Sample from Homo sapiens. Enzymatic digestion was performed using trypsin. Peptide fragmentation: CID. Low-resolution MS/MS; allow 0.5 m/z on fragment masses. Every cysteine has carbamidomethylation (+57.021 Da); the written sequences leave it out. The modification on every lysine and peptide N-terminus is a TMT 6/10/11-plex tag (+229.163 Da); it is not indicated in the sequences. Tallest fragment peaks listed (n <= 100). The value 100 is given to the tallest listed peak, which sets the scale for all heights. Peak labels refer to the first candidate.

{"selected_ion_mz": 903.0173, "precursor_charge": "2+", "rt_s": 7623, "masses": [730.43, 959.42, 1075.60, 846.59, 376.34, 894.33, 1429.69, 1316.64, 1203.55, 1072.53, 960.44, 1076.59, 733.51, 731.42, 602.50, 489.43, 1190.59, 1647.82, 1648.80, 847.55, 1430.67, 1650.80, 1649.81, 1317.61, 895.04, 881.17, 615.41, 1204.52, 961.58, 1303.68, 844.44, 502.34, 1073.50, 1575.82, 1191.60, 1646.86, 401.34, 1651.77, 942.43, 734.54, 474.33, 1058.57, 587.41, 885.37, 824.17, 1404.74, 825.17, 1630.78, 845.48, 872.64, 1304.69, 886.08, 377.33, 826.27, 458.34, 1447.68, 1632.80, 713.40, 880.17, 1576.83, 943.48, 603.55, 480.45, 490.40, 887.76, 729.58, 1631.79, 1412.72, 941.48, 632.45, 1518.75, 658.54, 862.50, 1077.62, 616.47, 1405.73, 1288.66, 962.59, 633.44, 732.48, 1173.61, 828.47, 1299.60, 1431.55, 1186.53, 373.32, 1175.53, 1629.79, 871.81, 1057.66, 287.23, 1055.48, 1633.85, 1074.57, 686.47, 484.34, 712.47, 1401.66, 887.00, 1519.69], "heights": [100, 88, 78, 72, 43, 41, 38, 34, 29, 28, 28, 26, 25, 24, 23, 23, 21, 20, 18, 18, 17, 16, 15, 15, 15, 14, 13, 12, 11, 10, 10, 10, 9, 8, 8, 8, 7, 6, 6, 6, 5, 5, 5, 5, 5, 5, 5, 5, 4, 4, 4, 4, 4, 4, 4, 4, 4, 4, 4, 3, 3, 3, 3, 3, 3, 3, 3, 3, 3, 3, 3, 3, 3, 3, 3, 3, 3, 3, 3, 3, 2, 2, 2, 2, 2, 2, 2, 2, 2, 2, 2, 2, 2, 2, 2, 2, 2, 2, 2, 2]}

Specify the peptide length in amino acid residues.
11 amino acid residues.

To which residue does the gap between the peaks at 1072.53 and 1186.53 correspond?
The residue mass of asparagine (N) is 114.04, which matches the gap of 114.00.

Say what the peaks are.
y1 376.34
y5 846.59
y7 1072.53
y8 1186.53
b4 733.51
b10 1429.69
y4-18 713.40
b10-17 1412.72
y6 or b6 959.42
p-18^2+ 894.33
b4 M+1 734.54
y5 M+1 847.55
y7 M+1 1073.50
b10 M+1 1430.67

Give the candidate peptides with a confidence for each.
1) M(ox)IENLLDLNQK (confidence 0.99)

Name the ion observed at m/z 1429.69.
The ion b10 gives the peak at m/z 1429.69; it corresponds to the first 10 residues (MIENLLDLNQ), charge 1+.

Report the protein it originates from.
Isoform 3 of Bridge-like lipid transfer protein family member 2 (BLTP2, Q14667-3), residues 1 to 11.

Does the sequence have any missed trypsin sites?
Zero.